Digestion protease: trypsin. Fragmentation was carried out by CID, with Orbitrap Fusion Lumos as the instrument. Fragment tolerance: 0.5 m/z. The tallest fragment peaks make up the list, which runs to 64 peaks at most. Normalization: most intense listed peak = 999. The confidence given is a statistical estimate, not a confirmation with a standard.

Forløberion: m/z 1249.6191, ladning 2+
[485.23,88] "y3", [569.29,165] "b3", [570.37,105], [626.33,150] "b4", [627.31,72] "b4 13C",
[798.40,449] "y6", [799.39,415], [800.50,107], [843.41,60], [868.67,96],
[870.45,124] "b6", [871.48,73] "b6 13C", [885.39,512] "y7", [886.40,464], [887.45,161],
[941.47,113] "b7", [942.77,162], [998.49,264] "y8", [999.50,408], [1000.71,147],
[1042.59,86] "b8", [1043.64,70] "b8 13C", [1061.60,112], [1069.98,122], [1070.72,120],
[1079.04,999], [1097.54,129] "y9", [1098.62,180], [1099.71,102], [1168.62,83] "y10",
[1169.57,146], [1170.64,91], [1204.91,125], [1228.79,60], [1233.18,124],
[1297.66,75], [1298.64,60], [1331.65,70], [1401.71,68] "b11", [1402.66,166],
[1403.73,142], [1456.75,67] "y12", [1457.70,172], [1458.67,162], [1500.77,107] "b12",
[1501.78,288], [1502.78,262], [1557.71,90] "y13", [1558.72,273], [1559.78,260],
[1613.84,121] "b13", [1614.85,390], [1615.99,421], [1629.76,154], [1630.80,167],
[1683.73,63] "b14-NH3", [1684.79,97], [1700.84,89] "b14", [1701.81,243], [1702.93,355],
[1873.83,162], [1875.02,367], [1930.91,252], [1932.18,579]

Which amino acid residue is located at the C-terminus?
Arginine (R)

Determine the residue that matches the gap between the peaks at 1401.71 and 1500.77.
Spacing 99.06 -> valine (V), residue mass 99.07.

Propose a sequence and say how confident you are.
(tmt)-NPQGPFATC(cam)QAVLSPSEYFR
Chance of being right: 0.99

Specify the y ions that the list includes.
y3, y6, y7, y8, y9, y10, y12 and y13.

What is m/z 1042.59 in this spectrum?
The peak at m/z 1042.59 is assigned to b8, which represents the first 8 residues (NPQGPFAT), charge 1+.